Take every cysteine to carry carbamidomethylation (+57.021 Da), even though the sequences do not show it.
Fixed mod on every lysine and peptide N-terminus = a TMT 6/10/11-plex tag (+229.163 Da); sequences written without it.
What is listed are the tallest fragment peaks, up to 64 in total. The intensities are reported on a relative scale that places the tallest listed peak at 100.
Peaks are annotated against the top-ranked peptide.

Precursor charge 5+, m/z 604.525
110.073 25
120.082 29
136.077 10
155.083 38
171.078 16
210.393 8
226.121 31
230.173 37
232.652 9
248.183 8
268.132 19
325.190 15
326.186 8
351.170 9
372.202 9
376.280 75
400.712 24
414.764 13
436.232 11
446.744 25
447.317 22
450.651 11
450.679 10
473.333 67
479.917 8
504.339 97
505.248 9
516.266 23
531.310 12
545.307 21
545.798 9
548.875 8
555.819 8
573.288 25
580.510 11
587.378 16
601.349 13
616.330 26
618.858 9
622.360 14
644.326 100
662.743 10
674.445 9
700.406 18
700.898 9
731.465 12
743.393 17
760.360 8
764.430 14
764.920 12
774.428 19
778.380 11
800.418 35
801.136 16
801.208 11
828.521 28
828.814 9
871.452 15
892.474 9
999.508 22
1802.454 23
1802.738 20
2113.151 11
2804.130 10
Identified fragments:
  644.326 b5
  504.339 y3
  376.280 y1
  155.083 int. GP
  230.173 cleaved tag
  800.418 b7
  226.121 int. AGP
  120.082 Imm-F
  828.521 y7
  616.330 a5
  573.288 b4
  516.266 b3
  999.508 b10
  447.317 y2
  268.132 int. GPP(+15.99)
  743.393 b6
  171.078 int. P(+15.99)G
  325.190 int. PGAV
  871.452 b8
  414.764 y7²⁺
  731.465 y6
  674.445 y5
  700.898 y13²⁺
Proposed peptide: GNDGAVGAAGPP(+15.99)GPTGPTGPP(+15.99)GFPGAVGAK 0.30
Measured neutral mass: 3017.589 Da

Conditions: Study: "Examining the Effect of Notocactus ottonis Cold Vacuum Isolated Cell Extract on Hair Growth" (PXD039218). Sample details: organism: Mus musculus; material: skin; treatment: vehicle (propylene glycol, ethanol, water); time: 1 week; fraction: 4. Protease for the digest: trypsin. Setup: Q Exactive, HCD.